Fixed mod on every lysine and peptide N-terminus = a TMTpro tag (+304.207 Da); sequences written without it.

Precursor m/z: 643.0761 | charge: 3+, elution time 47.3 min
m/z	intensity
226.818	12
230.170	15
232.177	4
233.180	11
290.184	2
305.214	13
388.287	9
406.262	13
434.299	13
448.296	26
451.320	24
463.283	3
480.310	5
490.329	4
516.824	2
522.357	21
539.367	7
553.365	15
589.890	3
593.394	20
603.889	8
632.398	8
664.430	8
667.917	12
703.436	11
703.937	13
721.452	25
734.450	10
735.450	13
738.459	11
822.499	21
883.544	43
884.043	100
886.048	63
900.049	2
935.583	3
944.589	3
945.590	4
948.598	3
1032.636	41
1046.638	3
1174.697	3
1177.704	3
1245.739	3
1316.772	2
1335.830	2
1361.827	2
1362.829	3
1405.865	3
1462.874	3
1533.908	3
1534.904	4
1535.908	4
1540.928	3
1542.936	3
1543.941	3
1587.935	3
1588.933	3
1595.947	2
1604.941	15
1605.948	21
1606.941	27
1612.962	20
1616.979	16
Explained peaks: 451.320: y1 +K, 522.357: y2 +A, 593.394: y3 +A, 664.430: y4 +A, 721.452: y5 +G, 822.499: y6 +T, 935.583: y7 +L, 1032.636: y8 +P, 516.824: y8^2, 406.262: b1 +T, 463.283: b2 +G, 448.296: b3^2 +K, 553.365: b5^2 +PL, 603.889: b6^2 +T, 632.398: b7^2 +G, 667.917: b8^2 +A, 1405.865: b9 +A, 703.436: b9^2, 305.214: intact tag, 703.937: b9^2 13C
Ranked matches:
1. TGKPLTGAAAK, 0.99
Modified residues: only the fixed ones
Calculated mass: 1926.2084 Da
Error: -1.0 ppm
Explained intensity: 37%
Cleavages seen: 10 of 10
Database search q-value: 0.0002
Protein: Uncharacterized protein (Bd1320, Q6MND8)
Residues: 59-69
Precursor neutral mass: 1926.206 Da
Order taken from the database: none

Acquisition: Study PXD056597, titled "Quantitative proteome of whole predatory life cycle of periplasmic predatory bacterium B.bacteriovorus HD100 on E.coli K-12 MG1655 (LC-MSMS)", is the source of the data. Species sampled: Bdellovibrio bacteriovorus HD100. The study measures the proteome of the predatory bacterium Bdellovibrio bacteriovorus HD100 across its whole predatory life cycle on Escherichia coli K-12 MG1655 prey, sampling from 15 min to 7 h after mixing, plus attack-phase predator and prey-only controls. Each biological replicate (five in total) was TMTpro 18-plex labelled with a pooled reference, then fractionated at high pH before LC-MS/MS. Conditions of this sample: strain: HD100 and K-12 MG1655; material: cell pellet; genotype: wild type; medium: Ca/HEPES buffer. Digestion was done with trypsin. The instrument was Orbitrap Fusion Lumos.